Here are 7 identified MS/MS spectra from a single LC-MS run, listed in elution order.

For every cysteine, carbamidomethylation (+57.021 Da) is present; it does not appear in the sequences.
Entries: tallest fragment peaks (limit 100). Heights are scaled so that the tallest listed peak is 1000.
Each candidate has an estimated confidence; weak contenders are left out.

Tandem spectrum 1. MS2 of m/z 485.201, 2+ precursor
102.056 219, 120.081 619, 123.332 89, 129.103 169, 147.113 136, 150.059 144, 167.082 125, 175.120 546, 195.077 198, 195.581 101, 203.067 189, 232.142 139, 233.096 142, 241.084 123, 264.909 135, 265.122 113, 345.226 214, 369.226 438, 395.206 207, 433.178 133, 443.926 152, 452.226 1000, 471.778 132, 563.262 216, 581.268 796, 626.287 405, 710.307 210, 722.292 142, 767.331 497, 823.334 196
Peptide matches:
- SN[Deamidated]GEEGYGR, 99%
Intensity explained: 51%; Species: Homo sapiens
Peak identities: y1 (175.120), y2 (232.142), y3 (395.206), y4 (452.226), y5 (581.268), y6 (710.307), y7 (767.331), b2 (203.067), y5-H2O (563.262), Imm-E (102.056)

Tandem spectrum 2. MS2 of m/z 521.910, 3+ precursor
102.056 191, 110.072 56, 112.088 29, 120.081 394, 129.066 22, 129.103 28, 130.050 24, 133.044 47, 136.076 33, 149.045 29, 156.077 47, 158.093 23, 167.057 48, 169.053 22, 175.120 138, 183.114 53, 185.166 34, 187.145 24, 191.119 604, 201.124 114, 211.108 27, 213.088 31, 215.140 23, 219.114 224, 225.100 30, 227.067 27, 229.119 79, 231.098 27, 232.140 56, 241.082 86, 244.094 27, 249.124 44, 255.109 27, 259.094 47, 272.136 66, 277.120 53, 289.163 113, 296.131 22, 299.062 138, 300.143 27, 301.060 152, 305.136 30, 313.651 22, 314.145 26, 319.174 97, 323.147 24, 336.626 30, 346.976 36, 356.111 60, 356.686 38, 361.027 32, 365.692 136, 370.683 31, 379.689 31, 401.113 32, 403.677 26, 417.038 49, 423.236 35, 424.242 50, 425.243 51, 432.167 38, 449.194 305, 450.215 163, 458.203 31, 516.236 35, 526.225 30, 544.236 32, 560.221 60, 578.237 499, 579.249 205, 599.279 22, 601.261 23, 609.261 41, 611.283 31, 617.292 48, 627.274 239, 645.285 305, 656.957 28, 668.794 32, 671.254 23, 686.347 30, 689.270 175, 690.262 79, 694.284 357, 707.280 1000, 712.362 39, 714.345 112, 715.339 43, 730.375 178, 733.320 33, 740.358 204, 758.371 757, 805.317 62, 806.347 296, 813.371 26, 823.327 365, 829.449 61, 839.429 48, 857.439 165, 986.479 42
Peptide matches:
- EERETLVEECNR, 99%
Intensity explained: 55%; Species: Homo sapiens
Peak identities: y1 (175.120), y2 (289.163), y3 (449.194), y3^2 (225.100), y4 (578.237), y5 (707.280), y6 (806.347), y6^2 (403.677), b2 (259.094), b4 (544.236), b5 (645.285), b5^2 (323.147), b6 (758.371), b6^2 (379.689), b7 (857.439), b8 (986.479), y1-NH3 (158.093), y2-NH3 (272.136), y3-NH3 (432.167), y4-H2O (560.221), y5-H2O (689.270), b2-H2O (241.082), b4-H2O (526.225), b5-H2O (627.274), b5-H2O^2 (314.145), b6-H2O (740.358), b6-H2O^2 (370.683), b7-H2O (839.429), a1 (102.056), a2 (231.098), a5 (617.292), a6 (730.375), a7 (829.449), parent-NH3^3 (516.236), internal TL-CO (187.145), internal VE-CO (201.124), internal VE-H2O (211.108), internal TL (215.140), internal VE (229.119), Imm-R-NH3 (112.088), Imm-C(cam) (133.044)

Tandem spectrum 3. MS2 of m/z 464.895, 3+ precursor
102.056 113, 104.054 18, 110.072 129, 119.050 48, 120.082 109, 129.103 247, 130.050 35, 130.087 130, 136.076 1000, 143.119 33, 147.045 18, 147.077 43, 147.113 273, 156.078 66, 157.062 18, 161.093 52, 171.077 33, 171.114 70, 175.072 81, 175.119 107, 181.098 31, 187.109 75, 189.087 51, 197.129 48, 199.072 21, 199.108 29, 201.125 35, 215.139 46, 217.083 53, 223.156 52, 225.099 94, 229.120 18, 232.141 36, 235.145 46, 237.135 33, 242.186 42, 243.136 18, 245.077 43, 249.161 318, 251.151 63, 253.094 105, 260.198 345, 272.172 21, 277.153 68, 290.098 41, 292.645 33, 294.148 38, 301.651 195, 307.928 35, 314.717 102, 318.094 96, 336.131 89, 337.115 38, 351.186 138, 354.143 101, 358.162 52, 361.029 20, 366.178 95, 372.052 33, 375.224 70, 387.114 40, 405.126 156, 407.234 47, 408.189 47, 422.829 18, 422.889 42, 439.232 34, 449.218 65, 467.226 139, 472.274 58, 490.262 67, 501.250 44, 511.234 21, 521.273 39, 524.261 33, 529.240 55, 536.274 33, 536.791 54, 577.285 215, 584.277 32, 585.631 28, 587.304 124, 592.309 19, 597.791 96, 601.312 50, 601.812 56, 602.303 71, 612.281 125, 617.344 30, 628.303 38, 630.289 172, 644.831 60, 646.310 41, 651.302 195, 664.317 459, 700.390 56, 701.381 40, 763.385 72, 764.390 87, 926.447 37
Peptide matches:
- TN[Deamidated]HIYVSSDDIK, 99%
Intensity explained: 62%; Species: Homo sapiens
Peak identities: y1 (147.113), y2 (260.198), y3 (375.224), y5 (577.285), y6 (664.317), y7 (763.385), y8 (926.447), y11^2 (646.310), b2 (217.083), b3 (354.143), b4 (467.226), b5 (630.289), y1-H2O (129.103), y1-NH3 (130.087), y2-H2O (242.186), b2-H2O (199.072), b3-H2O (336.131), b3-NH3 (337.115), b4-H2O (449.218), b5-H2O (612.281), a2 (189.087), a4 (439.232), internal SS-CO (147.077), internal SS-H2O (157.062), internal SS (175.072), internal VS (187.109), internal DI-CO (201.125), internal HI-CO (223.156), internal N[Deamidated]H-CO (225.099), internal DI (229.120), internal IY-CO (249.161), internal HI (251.151), internal N[Deamidated]H (253.094), internal IY (277.153), internal SSD (290.098), internal SDD (318.094), internal N[Deamidated]HI (366.178), internal SSDD (405.126), internal N[Deamidated]HIY (529.240), Imm-H (110.072), Imm-Y (136.076)

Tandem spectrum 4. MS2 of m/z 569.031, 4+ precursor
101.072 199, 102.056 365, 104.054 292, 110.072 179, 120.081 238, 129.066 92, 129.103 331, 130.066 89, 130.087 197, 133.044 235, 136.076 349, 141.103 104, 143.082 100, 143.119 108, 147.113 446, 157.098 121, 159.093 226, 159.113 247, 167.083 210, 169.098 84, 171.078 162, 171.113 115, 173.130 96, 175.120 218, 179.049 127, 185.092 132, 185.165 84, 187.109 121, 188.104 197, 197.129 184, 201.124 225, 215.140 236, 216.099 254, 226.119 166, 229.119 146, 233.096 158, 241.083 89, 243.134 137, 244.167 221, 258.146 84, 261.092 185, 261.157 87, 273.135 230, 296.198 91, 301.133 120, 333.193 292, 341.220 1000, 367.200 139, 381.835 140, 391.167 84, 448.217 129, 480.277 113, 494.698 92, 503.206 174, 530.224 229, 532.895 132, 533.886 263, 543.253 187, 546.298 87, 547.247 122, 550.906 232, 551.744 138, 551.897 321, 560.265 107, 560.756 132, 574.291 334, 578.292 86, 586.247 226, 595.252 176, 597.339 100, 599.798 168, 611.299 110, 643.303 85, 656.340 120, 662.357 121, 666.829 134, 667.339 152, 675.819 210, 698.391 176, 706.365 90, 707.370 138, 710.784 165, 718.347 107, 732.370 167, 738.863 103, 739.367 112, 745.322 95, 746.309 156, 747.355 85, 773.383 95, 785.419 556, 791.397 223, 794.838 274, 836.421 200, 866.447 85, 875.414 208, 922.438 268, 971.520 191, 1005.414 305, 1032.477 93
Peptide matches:
- METTHSFGNPSISVSTQQPPK, 99%
Intensity explained: 33%; Species: Homo sapiens
Peak identities: y1 (147.113), y2 (244.167), y3 (341.220), y3^2 (171.113), y5 (597.339), y6 (698.391), y7 (785.419), y9 (971.520), b2 (261.092), b9 (1005.414), b9^2 (503.206), b10^2 (551.744), b11^2 (595.252), y1-H2O (129.103), y1-NH3 (130.087), b9-NH3^2 (494.698), b11-H2O^2 (586.247), a2 (233.096), Imm-Q (101.072), Imm-E (102.056), Imm-M (104.054), Imm-H (110.072), Imm-F (120.081)

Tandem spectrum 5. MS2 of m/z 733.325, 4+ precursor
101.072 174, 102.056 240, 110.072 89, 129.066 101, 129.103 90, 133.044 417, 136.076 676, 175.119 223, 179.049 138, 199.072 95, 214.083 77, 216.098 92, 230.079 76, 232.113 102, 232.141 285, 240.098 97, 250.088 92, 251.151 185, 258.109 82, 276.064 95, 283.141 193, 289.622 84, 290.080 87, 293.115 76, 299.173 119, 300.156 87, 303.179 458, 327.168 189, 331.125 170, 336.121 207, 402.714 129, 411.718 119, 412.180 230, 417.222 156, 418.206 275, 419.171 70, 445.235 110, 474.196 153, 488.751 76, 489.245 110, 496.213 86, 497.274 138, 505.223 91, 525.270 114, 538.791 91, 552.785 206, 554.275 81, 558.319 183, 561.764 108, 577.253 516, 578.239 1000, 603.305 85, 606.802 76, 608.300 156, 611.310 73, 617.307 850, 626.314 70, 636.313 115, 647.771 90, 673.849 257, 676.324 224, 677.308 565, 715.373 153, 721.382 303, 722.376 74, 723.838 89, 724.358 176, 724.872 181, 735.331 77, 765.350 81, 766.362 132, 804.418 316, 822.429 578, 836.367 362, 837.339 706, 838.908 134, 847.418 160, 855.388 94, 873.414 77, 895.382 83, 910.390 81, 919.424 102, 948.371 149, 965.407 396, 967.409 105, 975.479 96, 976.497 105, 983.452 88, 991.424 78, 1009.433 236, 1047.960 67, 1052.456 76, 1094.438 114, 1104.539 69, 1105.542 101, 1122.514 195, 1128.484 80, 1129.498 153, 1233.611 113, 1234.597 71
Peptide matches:
- LHGHLYTPGQEITNDCEQCVCN[Deamidated]AGR, 98%
Intensity explained: 62%; Species: Homo sapiens
Peak identities: y1 (175.119), y2 (232.141), y3 (303.179), y4 (418.206), y5 (578.239), y5^2 (289.622), y6 (677.308), y7 (837.339), y7^2 (419.171), y8 (965.407), y9 (1094.438), b2 (251.151), b4 (445.235), b5 (558.319), b6 (721.382), b7 (822.429), b7^2 (411.718), b9 (976.497), b9^2 (488.751), b10^2 (552.785), b11 (1233.611), b11^2 (617.307), b12^2 (673.849), b15^2 (838.908), b17^2 (983.452), y8-NH3 (948.371), b7-H2O (804.418), b7-H2O^2 (402.714), b11-H2O^2 (608.300), b13-H2O^2 (715.373), internal AG (129.066), internal TN (216.098), internal ND (230.079), internal QE-H2O (240.098), internal QE (258.109), internal DC (276.064), internal PGQ (283.141), internal CE (290.080), internal TND (331.125), internal PGQEI (525.270), internal PGQEIT (626.314), Imm-Q (101.072), Imm-E (102.056), Imm-H (110.072), Imm-C(cam) (133.044), Imm-Y (136.076)

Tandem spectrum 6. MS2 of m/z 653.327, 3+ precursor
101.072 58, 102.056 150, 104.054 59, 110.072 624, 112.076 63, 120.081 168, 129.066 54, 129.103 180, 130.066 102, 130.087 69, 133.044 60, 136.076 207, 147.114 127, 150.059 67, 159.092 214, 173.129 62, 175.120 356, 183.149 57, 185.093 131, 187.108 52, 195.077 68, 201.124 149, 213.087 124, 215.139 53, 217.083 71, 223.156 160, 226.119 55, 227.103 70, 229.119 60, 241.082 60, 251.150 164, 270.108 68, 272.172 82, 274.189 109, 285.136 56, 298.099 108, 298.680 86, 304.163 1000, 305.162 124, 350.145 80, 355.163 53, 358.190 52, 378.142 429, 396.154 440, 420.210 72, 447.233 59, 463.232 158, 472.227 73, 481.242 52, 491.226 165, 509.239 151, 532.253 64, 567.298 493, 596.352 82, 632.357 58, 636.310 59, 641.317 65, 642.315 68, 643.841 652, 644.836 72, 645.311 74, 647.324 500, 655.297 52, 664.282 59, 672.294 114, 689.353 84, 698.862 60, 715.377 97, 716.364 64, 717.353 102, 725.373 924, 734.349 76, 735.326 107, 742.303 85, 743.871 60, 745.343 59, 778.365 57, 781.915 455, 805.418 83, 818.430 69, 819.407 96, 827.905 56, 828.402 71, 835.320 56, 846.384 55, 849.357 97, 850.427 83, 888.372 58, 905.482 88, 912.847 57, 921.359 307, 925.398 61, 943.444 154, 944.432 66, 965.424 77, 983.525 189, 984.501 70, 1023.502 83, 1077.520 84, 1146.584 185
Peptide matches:
- EEHIYPTIIGTERDER, 90%
Intensity explained: 52%; Species: Homo sapiens
Peak identities: y1 (175.120), y2 (304.163), y11^2 (643.841), y12^2 (725.373), y13^2 (781.915), y14^3 (567.298), b3 (396.154), b4 (509.239), b5 (672.294), b14^2 (827.905), y12-H2O^2 (716.364), b2-H2O (241.082), b3-H2O (378.142), b4-H2O (491.226), a1 (102.056), a4 (481.242), parent-H2O^3 (647.324), internal TI (215.139), internal HI-CO (223.156), internal HI (251.150), Imm-H (110.072), Imm-Y (136.076), b14^2 isotope (828.402)

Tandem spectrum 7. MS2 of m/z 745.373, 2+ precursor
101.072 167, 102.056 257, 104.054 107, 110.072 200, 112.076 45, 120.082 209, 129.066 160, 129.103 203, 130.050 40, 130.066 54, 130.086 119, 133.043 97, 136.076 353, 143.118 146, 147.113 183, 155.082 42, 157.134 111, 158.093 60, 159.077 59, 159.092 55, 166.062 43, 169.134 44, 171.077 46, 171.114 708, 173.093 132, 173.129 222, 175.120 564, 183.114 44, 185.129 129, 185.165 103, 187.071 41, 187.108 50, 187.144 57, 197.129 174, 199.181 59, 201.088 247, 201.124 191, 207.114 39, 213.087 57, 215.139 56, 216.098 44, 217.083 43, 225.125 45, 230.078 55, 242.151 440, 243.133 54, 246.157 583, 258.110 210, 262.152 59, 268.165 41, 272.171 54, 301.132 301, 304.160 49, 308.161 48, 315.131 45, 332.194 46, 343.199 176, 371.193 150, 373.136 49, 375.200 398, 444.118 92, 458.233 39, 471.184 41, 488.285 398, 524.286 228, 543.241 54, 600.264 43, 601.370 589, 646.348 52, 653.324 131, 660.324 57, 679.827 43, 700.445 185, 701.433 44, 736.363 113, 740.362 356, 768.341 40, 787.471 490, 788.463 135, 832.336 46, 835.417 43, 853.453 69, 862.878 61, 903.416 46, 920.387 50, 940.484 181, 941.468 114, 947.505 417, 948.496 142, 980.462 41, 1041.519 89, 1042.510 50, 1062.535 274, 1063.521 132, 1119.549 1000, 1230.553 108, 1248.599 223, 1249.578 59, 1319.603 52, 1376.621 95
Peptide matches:
- LGAEGDCSVLLEAR, 99%
Intensity explained: 58%; Species: Homo sapiens
Peak identities: y1 (175.120), y2 (246.157), y3 (375.200), y4 (488.285), y5 (601.370), y6 (700.445), y7 (787.471), y8 (947.505), y9 (1062.535), y10 (1119.549), y11 (1248.599), y12^2 (660.324), b2 (171.114), b3 (242.151), b4 (371.193), b6 (543.241), y1-NH3 (158.093), y13-H2O^2 (679.827), a2 (143.118), a4 (343.199), parent-H2O^2 (736.363), internal GA-CO (101.072), internal GA (129.066), internal EG-CO (159.077), internal AE-CO (173.093), internal EG (187.071), internal SV (187.108), internal AE (201.088), internal LE-CO (215.139), internal LE-H2O (225.125), internal LE (243.133), internal GAE (258.110), internal GAEG (315.131), internal AEGD (373.136), Imm-E (102.056), Imm-C(cam) (133.043)

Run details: Sampled organism(s): Homo sapiens. Conditions of this sample: material: colorectal tissue, microdissected cells (FFPE); clinical group: adenoma. Enzyme used for proteolysis: trypsin. The peptide ions were fragmented by HCD.